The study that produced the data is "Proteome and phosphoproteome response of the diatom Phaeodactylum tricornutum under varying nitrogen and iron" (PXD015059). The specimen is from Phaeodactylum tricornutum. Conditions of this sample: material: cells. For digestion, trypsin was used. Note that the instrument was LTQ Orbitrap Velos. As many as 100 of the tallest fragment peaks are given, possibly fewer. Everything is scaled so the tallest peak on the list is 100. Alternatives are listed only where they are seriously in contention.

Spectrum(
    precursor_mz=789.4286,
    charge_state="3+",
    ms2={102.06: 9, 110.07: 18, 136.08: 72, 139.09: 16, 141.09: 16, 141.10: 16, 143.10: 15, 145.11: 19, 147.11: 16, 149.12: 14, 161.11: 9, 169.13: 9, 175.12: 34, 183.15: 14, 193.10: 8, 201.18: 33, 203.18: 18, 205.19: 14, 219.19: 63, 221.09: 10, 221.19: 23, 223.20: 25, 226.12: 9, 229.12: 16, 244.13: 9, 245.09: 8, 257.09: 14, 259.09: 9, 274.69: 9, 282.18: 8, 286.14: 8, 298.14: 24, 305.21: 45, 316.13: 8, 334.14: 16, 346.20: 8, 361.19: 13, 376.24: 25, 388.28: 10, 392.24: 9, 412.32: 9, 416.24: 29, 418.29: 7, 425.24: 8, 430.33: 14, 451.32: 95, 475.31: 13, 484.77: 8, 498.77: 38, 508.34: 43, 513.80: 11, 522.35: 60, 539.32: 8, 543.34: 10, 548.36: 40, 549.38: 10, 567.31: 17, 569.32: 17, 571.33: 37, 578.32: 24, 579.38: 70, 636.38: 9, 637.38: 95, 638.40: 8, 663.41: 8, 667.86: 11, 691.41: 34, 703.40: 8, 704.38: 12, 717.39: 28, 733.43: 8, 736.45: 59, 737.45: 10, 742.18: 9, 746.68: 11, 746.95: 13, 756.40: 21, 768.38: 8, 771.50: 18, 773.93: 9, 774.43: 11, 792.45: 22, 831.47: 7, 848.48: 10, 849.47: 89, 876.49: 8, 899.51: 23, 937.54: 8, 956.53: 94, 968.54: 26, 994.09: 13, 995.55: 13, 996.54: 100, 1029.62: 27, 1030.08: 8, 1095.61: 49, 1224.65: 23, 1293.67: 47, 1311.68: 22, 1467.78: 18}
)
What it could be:
1. [+304.2054]-SWLTGFVESVGYVDAK[+304.2054], 99%
Chemical formula: C96[13C]14H168N24[15N]2O31
Monoisotopic mass: 2365.2779 Da
Mass error: -5.9 ppm
Cleavages seen: 15 of 15
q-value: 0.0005
Species: Phaeodactylum tricornutum
Neutral mass: 2365.264 Da
Peak labels: 102.06 is immonium E | 136.08 is immonium Y | 193.10 is int GY-CO | 221.09 is int GY | 226.12 is int SVG-H2O | 229.12 is int VE | 244.13 is int SVG | 286.14 is int VDA | 305.21 is cleaved tag | 392.24 is b1 | 451.32 is y1 | 522.35 is y2 | 578.32 is b2 | 637.38 is y3 | 663.41 is a3 | 691.41 is b3 | 736.45 is y4 | 774.43 is b4-H2O | 792.45 is b4 | 831.47 is b5-H2O | 849.47 is b5 | 899.51 is y5 | 956.53 is y6 | 968.54 is a6 | 996.54 is b6 | 1095.61 is b7 | 1224.65 is b8 | 1293.67 is b9-H2O | 1311.68 is b9 | 1467.78 is b11